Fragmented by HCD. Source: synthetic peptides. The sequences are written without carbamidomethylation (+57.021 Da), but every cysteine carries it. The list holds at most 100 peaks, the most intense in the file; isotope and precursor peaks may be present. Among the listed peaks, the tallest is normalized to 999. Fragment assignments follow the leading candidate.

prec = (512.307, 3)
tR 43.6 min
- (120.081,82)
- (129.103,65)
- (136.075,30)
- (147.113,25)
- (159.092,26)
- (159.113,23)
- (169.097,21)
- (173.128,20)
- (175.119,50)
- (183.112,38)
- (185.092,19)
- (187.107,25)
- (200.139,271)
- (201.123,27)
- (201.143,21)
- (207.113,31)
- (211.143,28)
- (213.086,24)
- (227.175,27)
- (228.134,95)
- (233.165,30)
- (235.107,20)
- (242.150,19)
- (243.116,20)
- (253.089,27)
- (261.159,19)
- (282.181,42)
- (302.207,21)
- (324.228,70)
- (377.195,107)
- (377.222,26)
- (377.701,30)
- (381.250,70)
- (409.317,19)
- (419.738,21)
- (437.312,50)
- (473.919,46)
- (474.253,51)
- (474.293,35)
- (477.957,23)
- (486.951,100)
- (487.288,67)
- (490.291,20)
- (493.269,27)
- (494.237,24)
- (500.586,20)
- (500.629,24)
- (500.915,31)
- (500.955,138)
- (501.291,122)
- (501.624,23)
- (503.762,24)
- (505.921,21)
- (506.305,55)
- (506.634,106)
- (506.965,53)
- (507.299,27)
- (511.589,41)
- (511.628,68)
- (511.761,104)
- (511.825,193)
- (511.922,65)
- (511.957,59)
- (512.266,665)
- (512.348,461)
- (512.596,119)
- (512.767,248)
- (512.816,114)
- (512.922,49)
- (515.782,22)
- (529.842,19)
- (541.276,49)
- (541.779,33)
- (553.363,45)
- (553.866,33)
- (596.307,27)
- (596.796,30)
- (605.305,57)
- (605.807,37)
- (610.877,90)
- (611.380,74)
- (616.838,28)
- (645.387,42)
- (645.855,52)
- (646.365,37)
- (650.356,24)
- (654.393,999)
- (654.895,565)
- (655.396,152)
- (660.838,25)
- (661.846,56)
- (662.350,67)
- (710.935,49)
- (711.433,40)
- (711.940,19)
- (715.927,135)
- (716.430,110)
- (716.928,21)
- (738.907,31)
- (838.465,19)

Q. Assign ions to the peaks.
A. y1-H2O 129.103; y1 147.113; a2 200.139; a2+i 201.143; b2 228.134; y12^3 474.293; parent-H2O^3 506.305; parent-NH3^3 506.634; parent-NH3^3+i 506.965; parent-NH3^3+2i 507.299; y9^2 553.363; y9^2+i 553.866; y10^2 610.877; y10^2+i 611.380; y11-H2O^2 645.387; y11^2 654.393; y11^2+i 654.895; y11^2+2i 655.396; y12^2 710.935; y12^2+i 711.433; y12^2+2i 711.940

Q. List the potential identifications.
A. NLSDVNILHRLLK (confidence 99%)